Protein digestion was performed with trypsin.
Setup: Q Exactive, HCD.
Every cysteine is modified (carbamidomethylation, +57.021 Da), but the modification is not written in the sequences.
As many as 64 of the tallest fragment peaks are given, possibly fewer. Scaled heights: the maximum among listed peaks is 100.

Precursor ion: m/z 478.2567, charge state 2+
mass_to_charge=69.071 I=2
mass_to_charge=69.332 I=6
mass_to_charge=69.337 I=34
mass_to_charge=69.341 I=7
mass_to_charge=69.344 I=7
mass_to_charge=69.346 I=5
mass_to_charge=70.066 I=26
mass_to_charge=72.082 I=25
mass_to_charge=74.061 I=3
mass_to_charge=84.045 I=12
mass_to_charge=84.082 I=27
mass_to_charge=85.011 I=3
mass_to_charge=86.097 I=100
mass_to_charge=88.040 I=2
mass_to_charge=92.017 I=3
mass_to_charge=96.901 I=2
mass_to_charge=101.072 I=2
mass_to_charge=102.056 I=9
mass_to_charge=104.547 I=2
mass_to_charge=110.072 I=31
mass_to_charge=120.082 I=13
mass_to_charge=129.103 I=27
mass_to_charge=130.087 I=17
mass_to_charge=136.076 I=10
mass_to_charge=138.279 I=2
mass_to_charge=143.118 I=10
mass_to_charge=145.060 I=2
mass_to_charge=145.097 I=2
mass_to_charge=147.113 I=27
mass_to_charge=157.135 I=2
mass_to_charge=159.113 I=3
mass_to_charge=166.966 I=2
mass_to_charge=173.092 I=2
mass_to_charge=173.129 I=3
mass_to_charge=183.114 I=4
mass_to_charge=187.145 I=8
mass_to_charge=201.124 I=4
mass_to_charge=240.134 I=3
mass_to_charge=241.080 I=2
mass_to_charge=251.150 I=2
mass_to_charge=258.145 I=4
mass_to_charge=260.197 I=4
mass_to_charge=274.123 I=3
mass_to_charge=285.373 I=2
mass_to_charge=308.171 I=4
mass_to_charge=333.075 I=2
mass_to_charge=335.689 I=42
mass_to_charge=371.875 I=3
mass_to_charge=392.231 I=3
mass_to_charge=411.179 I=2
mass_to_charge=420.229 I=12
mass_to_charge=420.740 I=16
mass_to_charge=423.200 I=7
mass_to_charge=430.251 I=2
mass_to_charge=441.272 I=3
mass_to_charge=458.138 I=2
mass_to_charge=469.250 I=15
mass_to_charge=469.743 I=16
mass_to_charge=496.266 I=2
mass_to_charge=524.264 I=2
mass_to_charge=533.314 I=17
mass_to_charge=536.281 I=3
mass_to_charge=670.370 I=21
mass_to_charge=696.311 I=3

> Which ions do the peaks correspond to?
86.097 (imm. L/I), 335.689 (y5++), 110.072 (imm. H), 84.082 (imm. K-NH3), 129.103 (y1-H2O), 147.113 (y1), 670.370 (y5), 130.087 (y1-NH3), 533.314 (y4), 420.740 (y7++), 469.743 (p-NH3++), 469.250 (p-H2O++), 420.229 (y3), 423.200 (b4), 308.171 (internal GIH), 260.197 (y2), 258.145 (a3), 392.231 (y6++), 536.281 (b5), 696.311 (b6), 274.123 (internal LC), 145.060 (a2), 411.179 (internal HLC), 524.264 (internal IHLC), 88.040 (a1), 251.150 (internal IH)

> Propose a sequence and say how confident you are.
N[Deamidated]GIHLCLK, probability 99%